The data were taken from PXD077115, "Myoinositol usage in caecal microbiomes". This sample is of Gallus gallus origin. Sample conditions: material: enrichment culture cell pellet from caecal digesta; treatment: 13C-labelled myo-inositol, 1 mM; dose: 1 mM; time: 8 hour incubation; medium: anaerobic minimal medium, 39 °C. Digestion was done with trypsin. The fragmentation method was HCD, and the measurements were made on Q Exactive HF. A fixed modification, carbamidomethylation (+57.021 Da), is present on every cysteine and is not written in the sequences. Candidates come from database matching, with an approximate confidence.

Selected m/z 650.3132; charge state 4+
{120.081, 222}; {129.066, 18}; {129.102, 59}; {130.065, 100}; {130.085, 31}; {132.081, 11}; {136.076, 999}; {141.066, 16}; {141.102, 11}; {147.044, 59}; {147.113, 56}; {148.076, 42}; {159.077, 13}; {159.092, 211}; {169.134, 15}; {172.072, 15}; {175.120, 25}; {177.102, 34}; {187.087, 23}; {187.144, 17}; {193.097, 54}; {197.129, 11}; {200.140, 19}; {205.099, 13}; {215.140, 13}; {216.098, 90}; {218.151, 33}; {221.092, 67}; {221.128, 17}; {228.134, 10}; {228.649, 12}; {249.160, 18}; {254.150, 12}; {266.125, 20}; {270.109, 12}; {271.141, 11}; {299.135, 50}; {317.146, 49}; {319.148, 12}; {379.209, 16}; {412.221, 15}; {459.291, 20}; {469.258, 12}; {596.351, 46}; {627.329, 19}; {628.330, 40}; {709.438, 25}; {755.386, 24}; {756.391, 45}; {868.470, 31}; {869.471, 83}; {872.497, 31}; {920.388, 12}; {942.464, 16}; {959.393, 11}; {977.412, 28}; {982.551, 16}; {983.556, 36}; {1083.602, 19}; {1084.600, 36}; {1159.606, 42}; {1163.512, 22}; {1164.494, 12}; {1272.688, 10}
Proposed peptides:
  YGFGNVHSDYWLGTEYIHQIAK - fairly confident
Modified residues: none
Calculated monoisotopic mass: 2597.2339 Da
Mass error: -3.9 ppm
Cleavages seen: 10 of 21
Ions assigned:
m/z 147.11: y1
m/z 218.15: y2
m/z 459.29: y4
m/z 596.35: y5
m/z 709.44: y6
m/z 872.50: y7
m/z 1159.61: y10
m/z 1272.69: y11
m/z 221.09: b2
m/z 977.41: b9
m/z 129.10: y1-18
m/z 130.09: y1-17
m/z 200.14: y2-18
m/z 628.33: y11-17(2+)
m/z 959.39: b9-18
m/z 193.10: a2
m/z 141.07: internal-GT-18
m/z 159.08: internal-GT
m/z 172.07: internal-GN
m/z 177.10: internal-GF-28
m/z 205.10: internal-GF
m/z 266.13: internal-HQ
m/z 271.14: internal-GNV
m/z 379.21: internal-IHQ
m/z 120.08: imm. F
m/z 136.08: imm. Y
m/z 159.09: imm. W
Probably mixed in: TNTILQSAFFR (2+), giving y1 175.12, b2 216.10, b3 317.15, y3 469.26, y5 627.33, y6 755.39, y7 868.47